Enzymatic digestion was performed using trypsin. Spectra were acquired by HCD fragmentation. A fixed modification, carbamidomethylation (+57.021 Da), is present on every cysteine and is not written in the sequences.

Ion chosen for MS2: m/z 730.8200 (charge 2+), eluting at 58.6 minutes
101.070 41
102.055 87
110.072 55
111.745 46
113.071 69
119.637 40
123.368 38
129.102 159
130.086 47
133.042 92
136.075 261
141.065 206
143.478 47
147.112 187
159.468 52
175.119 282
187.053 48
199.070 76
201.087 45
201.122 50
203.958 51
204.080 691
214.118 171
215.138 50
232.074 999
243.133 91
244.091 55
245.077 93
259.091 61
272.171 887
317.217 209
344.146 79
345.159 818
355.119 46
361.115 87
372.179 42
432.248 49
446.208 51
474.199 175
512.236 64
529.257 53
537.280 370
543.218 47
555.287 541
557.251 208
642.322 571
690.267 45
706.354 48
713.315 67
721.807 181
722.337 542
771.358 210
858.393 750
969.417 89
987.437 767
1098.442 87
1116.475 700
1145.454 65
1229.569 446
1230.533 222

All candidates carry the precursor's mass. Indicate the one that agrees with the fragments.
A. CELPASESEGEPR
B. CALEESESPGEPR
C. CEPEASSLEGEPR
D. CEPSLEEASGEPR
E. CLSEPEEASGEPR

It is B, CALEESESPGEPR.

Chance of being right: 0.99
Annotated peaks: 232.07 (b2), 272.17 (y2), 345.16 (b3), 987.44 (y9), 858.39 (y8), 1116.48 (y10), 204.08 (a2), 642.32 (y6), 555.29 (y5), 1229.57 (y11), 537.28 (y5-18), 175.12 (y1), 771.36 (y7), 721.81 (precursor-18^2+), 474.20 (b4), 133.04 (a1), 243.13 (internal LE), 969.42 (y9-18), 102.06 (E immonium), 259.09 (internal EE), 446.21 (a4), 215.14 (internal LE-28)